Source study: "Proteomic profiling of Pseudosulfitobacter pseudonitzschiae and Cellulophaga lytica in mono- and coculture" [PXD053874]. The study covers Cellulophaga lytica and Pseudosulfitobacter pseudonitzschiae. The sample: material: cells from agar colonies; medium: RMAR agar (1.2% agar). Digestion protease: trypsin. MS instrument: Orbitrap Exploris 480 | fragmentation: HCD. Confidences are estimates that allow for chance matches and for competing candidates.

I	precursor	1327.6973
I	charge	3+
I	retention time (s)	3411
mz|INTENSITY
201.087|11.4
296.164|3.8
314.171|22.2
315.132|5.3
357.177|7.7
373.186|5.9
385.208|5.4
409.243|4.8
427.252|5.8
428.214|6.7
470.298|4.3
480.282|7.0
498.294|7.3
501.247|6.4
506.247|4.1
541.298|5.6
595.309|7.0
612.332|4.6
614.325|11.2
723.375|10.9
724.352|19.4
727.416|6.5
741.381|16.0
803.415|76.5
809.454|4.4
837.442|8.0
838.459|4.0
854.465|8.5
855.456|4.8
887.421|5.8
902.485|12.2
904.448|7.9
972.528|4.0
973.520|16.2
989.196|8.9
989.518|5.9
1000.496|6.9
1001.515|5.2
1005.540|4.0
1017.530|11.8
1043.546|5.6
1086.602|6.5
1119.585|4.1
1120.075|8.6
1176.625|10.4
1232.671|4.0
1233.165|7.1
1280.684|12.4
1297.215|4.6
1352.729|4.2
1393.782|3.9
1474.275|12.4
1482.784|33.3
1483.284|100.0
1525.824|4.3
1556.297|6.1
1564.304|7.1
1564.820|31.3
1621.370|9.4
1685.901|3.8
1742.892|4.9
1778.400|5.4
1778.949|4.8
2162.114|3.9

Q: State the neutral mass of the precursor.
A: 3980.070 Da. Working: subtract the proton mass 1.00728 from the m/z, then multiply by 3.

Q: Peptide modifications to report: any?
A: The answer is no.

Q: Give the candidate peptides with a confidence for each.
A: EALLANELYPFQQLINNGIESVMIGHLAVPSLTEEK
Confidence: 0.99

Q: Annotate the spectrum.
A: 506.25 y_4, 803.42 y_7, 902.49 y_8, 973.52 y_9, 1086.60 y_10, 1280.68 y_12, 1393.78 y_13, 1005.54 y_19(2+), 1119.59 y_21(2+), 1232.67 y_23(2+), 1482.78 y_27(2+), 1564.30 y_28(2+), 201.09 b_2, 314.17 b_3, 427.25 b_4, 498.29 b_5, 612.33 b_6, 741.38 b_7, 854.47 b_8, 1017.53 b_9, 1474.28 y_27-NH3(2+), 296.16 b_3-H2O, 409.24 b_4-H2O, 480.28 b_5-H2O, 595.31 b_6-NH3, 723.38 b_7-H2O, 724.35 b_7-NH3, 837.44 b_8-NH3, 1000.50 b_9-NH3, 470.30 a_5, 315.13 int ANE, 357.18 int NEL, 373.19 int PFQ, 428.21 int LANE, 501.25 int PFQQ, 727.42 int PFQQLI, 1233.17 y_23(2+) isotope, 1483.28 y_27(2+) isotope

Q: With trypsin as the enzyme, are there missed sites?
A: No missed cleavages.